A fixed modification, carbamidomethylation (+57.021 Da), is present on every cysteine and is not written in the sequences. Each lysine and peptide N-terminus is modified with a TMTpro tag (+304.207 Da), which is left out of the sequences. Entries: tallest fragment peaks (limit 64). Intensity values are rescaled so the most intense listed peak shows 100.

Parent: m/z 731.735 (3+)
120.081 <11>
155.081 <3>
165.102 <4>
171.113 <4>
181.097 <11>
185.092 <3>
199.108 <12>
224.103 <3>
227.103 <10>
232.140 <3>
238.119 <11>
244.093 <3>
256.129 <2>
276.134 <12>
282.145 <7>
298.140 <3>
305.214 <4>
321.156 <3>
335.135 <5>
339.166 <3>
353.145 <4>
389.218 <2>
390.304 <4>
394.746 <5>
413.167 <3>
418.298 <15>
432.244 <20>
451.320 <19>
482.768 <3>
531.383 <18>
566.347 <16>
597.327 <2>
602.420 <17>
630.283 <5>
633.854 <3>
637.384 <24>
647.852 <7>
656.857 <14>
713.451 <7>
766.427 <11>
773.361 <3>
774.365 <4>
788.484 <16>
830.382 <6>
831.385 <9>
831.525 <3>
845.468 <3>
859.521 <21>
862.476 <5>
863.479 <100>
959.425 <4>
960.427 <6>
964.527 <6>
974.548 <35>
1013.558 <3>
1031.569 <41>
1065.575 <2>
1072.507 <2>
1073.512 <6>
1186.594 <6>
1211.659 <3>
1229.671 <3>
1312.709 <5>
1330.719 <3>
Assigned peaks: 863.479 = y5, 1031.569 = b8, 974.548 = b7, 637.384 = y3, 859.521 = b6, 432.244 = y5^2, 451.320 = y1, 531.383 = b2, 602.420 = b3, 788.484 = b5, 566.347 = y2, 418.298 = b1, 199.108 = int PT, 238.119 = int GPT-H2O, 766.427 = y4, 181.097 = int PT-H2O, 227.103 = int PE, 713.451 = b4-H2O, 964.527 = y6, 1312.709 = b11-H2O, 390.304 = a1, 305.214 = tag ion, 171.113 = int PT-CO, 482.768 = y6^2, 831.525 = a6, 1330.719 = b11, 244.093 = int GAN(+0.98), 845.468 = y5-H2O, 155.081 = int GP, 298.140 = int PEA, 1211.659 = b10-H2O, 413.167 = int PEAD, 1229.671 = b10, 1013.558 = b8-H2O, 1065.575 = y7, 256.129 = int GPT
Candidate: IIAEGAN(+0.98)GPTTPEADK (prob. 0.99)
Molecular formula: C83[13C]14H159N19[15N]4O33
Bond coverage: 14 of 15
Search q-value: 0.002
Protein match: Glutamate dehydrogenase 1, mitochondrial (Glud1, P26443)
Position in protein: 400-415
Precursor neutral mass: 2192.183 Da

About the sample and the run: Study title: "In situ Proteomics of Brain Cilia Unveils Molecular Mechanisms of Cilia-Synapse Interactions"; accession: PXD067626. Species: Mus musculus. Recorded for this sample: extract: streptavidin-enriched biotinylated proteins; fraction: fraction 3. Digestion protease: trypsin. For these spectra the fragmentation method was HCD.